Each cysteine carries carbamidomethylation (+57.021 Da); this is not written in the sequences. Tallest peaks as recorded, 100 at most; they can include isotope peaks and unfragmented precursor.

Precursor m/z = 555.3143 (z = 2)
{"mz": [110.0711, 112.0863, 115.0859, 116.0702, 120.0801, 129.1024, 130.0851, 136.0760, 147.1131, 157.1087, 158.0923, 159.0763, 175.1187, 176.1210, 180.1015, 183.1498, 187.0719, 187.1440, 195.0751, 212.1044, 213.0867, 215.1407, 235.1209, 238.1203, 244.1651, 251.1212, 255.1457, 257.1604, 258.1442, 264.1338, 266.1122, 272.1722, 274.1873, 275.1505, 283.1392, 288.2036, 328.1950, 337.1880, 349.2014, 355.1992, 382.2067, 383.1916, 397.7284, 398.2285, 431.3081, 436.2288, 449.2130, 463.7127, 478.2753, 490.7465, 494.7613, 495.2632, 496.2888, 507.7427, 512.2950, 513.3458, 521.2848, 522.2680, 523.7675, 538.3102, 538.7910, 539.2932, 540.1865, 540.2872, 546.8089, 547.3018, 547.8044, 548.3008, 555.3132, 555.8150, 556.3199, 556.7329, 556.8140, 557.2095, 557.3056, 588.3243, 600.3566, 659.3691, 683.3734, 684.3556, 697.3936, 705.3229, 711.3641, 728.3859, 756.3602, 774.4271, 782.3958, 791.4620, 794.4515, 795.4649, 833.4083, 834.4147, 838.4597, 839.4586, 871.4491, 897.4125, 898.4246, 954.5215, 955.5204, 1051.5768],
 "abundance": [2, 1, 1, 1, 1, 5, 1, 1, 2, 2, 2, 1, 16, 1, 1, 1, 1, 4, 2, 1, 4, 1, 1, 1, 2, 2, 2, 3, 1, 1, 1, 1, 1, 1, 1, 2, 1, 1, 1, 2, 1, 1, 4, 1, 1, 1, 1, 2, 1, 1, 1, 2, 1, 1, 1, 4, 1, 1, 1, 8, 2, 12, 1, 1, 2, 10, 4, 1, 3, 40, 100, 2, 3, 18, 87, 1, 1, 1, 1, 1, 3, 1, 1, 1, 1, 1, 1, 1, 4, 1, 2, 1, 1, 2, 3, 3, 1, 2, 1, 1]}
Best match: RYNYLKPR - 0.90
Share of listed intensity explained: 8%; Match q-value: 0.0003; Precursor neutral mass: 1108.614 Da; Order taken from the database: R1-Y4, L5-K6
Assigned peaks:
175.1187: y1
513.3458: y4
555.3132: prec++
158.0923: y1-NH3
255.1457: y2-NH3
157.1087: y1-H2O
546.8089: prec-NH3++
136.0760: imm Y
112.0863: imm R-NH3
272.1722: y2
838.4597: b6
176.1210: y1 13C

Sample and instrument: Derived from Bos taurus. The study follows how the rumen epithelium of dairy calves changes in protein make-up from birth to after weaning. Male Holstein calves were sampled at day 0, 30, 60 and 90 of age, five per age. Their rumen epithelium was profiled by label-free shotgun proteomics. Sample conditions: strain: Holstein; material: rumen epithelium. The digesting enzyme was trypsin. Acquisition: HCD on Q Exactive HF.